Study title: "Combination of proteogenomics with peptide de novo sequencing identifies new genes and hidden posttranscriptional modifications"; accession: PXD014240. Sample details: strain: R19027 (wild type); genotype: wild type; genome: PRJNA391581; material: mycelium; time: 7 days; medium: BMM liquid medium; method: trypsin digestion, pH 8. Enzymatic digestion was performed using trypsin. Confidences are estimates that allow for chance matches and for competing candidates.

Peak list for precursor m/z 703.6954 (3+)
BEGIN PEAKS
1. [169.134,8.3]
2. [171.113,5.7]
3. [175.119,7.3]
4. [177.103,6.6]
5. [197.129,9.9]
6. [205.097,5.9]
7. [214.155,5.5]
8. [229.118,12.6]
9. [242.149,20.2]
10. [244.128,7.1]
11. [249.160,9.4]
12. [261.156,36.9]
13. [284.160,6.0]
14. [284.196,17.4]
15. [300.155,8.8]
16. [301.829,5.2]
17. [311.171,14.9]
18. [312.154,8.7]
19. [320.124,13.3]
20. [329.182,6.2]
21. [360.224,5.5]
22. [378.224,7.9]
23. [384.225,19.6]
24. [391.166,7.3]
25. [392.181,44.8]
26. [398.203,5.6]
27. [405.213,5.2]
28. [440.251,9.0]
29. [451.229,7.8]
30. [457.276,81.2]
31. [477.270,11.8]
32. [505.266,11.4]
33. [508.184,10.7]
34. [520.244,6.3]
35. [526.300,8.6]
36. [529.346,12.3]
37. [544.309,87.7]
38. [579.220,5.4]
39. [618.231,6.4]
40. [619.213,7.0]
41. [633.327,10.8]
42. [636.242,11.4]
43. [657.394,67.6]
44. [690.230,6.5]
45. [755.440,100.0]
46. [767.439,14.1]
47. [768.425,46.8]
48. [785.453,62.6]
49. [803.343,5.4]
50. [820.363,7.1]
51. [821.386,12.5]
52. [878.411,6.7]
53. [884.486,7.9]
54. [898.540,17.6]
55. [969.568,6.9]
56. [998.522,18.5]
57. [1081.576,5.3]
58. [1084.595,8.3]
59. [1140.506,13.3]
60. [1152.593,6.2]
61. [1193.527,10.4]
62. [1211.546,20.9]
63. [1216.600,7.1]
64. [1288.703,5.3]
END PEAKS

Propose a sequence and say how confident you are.
LDYIQGMGFDAIQISPVNK (almost certain)

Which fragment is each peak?
int PV-CO 169.134 | int GF-CO 177.103 | int PV 197.129 | int GF 205.097 | int IQ-CO 214.155 | b2+ 229.118 | int IQ 242.149 | y2-NH3+ 244.128 | y2+ 261.156 | int SPV 284.160 | int DAI 300.155 | int PVN 311.171 | int GFD 320.124 | int QIS 329.182 | y3+ 360.224 | y7-H2O++ 384.225 | b3+ 392.181 | int SPVN 398.203 | int YIQ 405.213 | y4-NH3+ 440.251 | y4+ 457.276 | a4+ 477.270 | b4+ 505.266 | int DYIQ 520.244 | y5-H2O+ 526.300 | y5+ 544.309 | b5+ 633.327 | y6+ 657.394 | y7-H2O+ 767.439 | y7-NH3+ 768.425 | y7+ 785.453 | b7+ 821.386 | b8+ 878.411 | y8+ 898.540 | y9+ 969.568 | y10+ 1084.595 | b10+ 1140.506 | b11-H2O+ 1193.527 | b11+ 1211.546 | y12+ 1288.703
Likely co-fragmented peptide: GLILEGFYAM[Oxidation]NEPELQIR [z=3] - b2+ 171.113 | y1+ 175.119 | b3+ 284.196 | y4+ 529.346 | y6+ 755.440 | y7+ 884.486 | y8+ 998.522 | y10+ 1216.600